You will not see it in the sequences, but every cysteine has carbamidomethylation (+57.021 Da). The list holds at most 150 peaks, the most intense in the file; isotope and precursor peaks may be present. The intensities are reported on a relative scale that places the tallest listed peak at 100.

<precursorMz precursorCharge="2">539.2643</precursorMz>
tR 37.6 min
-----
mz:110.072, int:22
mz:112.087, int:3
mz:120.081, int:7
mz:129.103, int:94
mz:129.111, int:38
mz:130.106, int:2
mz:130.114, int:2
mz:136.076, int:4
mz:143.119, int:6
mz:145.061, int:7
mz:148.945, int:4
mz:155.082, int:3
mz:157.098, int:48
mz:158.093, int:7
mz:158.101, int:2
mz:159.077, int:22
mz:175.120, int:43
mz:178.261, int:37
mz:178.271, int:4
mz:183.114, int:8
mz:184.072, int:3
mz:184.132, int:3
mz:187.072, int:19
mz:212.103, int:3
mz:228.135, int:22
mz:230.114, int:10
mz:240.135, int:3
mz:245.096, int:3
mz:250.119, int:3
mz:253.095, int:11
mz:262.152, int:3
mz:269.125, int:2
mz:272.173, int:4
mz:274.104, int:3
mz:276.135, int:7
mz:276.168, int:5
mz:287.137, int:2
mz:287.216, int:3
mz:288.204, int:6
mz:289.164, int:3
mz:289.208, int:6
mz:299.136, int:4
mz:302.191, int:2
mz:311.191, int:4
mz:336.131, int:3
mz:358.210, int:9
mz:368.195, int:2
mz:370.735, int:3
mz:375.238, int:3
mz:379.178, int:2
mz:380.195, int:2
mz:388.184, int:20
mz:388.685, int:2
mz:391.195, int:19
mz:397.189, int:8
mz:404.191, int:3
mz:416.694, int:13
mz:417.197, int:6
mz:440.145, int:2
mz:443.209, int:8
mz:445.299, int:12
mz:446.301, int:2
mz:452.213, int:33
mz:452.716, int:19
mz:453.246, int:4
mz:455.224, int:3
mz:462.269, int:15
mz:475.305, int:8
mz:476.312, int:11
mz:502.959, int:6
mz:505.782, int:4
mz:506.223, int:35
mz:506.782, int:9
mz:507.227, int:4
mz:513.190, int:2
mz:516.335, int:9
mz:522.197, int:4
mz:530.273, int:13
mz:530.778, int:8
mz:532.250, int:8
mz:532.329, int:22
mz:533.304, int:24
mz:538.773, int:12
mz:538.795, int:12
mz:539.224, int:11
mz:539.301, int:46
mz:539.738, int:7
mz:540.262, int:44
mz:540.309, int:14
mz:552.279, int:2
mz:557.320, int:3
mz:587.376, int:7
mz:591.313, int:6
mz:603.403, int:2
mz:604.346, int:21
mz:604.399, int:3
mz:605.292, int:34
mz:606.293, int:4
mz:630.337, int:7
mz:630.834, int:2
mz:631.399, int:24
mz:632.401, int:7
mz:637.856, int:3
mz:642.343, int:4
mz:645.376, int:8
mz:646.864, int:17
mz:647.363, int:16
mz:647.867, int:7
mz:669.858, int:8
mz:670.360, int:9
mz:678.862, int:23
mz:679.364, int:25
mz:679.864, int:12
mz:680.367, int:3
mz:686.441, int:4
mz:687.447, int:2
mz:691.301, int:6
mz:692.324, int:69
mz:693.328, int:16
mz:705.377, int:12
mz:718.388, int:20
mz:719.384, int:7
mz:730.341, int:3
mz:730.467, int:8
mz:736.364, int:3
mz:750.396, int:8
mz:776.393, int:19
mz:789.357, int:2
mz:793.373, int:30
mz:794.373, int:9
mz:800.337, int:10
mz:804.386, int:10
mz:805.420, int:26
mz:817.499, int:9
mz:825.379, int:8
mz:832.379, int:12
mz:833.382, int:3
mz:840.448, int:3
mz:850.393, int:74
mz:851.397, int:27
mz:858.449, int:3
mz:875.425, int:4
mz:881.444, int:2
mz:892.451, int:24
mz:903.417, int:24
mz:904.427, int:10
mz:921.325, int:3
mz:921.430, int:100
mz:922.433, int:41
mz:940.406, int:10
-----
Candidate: GVAGTSVDTDR
Confidence: 99%
Chemical formula: C42H72N14O19
Intensity explained: 46%
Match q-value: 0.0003
Protein's organism: Rhizobium etli
Measured neutral mass: 1076.514 Da
Residues the ladder does not order: G1-V2, T9-D10
Fragment assignments:
ion	m/z
imm R-NH3	112.087
a2+	129.103
a2+ isotope	130.106
b2+	157.098
y1-NH3+	158.093
b2+ isotope	158.101
int. GT	159.077
y1+	175.120
int. AGT-H2O	212.103
b3+	228.135
int. AGT	230.114
b5-H2O+	368.195
y7-H2O++	388.184
y7-H2O++ isotope	388.685
y3+	391.195
y7++	397.189
y8-H2O++	416.694
y8-H2O++ isotope	417.197
y9-H2O++	452.213
y9-H2O++ isotope	452.716
b6-H2O+	455.224
y4+	506.223
y4+ isotope	507.227
y5+	605.292
y5+ isotope	606.293
y6+	692.324
y6+ isotope	693.328
y7+	793.373
y7+ isotope	794.373
y8-H2O+	832.379
y8-H2O+ isotope	833.382
y8+	850.393
y8+ isotope	851.397
b10+	903.417
b10+ isotope	904.427
y9+	921.430
y9+ isotope	922.433
Looks chimeric with: DASSNAASLSR (2+, m/z 539.76): b2+ 187.072, y2+ 262.152, b3+ 274.104, y3+ 375.238, y4+ 462.269, y5+ 533.304, y6+ 604.346, y7+ 718.388, y8+ 805.420, y9+ 892.451

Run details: This one is from Rhizobium etli CFN 42. Proteins were proteolysed with trypsin. Note that the data were acquired on LTQ with HCD fragmentation.